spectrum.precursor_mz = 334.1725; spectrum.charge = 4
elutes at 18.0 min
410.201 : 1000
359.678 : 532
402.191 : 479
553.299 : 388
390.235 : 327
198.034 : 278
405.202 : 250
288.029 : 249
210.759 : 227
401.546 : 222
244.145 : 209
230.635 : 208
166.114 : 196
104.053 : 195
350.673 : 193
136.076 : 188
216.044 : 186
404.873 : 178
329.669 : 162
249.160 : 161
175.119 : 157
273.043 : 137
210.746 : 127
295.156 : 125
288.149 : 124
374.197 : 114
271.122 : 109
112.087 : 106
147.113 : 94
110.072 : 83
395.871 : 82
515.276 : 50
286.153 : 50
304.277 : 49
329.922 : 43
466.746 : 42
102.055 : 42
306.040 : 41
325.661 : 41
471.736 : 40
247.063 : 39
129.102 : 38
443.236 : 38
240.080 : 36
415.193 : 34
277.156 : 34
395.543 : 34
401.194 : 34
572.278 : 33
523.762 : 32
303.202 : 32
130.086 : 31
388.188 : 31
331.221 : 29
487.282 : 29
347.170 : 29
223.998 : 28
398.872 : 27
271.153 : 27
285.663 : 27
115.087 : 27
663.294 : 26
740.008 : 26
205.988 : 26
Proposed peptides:
1. MRNLTEEERR - 0.99
PTMs: none
Monoisotopic mass: 1332.6568 Da
Error: +3.0 ppm
Matched intensity: 54%
Bond coverage: 9 of 9
Protein match: Microfibrillar-associated protein 1 (MFAP1, P55081)
Location: 307-316
Ion assignments:
m/z 410.201: y6(2+)
m/z 359.678: y5(2+)
m/z 402.191: b3
m/z 401.546: y9(3+)
m/z 230.635: y3(2+)
m/z 166.114: y2(2+)
m/z 104.053: imm M
m/z 350.673: y5-H2O(2+)
m/z 329.669: prec-H2O(4+)
m/z 175.119: y1
m/z 295.156: y4(2+)
m/z 288.149: b2
m/z 374.197: a3
m/z 271.122: b2-NH3
m/z 112.087: imm R-NH3
m/z 515.276: b4
m/z 286.153: y4-H2O(2+)
m/z 329.922: prec-H2O(4+)+i
m/z 466.746: y7(2+)
m/z 102.055: imm E
m/z 443.236: y3-NH3
m/z 415.193: EER internal
m/z 401.194: y6-H2O(2+)
m/z 572.278: y4-NH3
m/z 523.762: y8(2+)
m/z 331.221: y2
m/z 487.282: a4
m/z 271.153: RN internal

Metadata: The biological material was derived from Homo sapiens. Conditions of this sample: strain: U2OS; material: cells; method: Q Exactive HF; fraction: F1. Enzymatic digestion was performed using trypsin. Fragment ions were generated by HCD.